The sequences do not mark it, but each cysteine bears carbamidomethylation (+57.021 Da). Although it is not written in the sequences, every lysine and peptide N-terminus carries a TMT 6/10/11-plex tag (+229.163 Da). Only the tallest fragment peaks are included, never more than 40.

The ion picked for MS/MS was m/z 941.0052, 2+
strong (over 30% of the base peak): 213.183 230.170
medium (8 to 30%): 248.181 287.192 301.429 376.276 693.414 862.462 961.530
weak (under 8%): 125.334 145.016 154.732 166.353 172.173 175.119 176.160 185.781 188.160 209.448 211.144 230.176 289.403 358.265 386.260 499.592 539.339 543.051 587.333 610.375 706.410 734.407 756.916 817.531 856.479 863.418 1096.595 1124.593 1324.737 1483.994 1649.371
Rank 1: GVNSFQVYM[Oxidation]AYK [almost certain, 99%]
Modified residues: oxidation on M9
Share of listed intensity explained: 45%
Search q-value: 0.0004
Organism: Mus musculus
Precursor neutral mass: 1879.996 Da
Order taken from the database: N3-S4
Peak identities: 230.170 is cleaved tag, 287.192 is b1, 358.265 is a2, 376.276 is y1, 386.260 is b2, 539.339 is y2, 587.333 is b4, 610.375 is y3, 693.414 is y4-CH4SO, 706.410 is a5, 734.407 is b5, 856.479 is y5-CH4SO, 862.462 is b6, 961.530 is b7, 1096.595 is a8, 1124.593 is b8

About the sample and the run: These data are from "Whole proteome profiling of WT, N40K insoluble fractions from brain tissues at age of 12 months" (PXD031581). Sampled organism(s): Mus musculus. The peptides come from proteins digested with trypsin. Acquired on Q Exactive HF with HCD.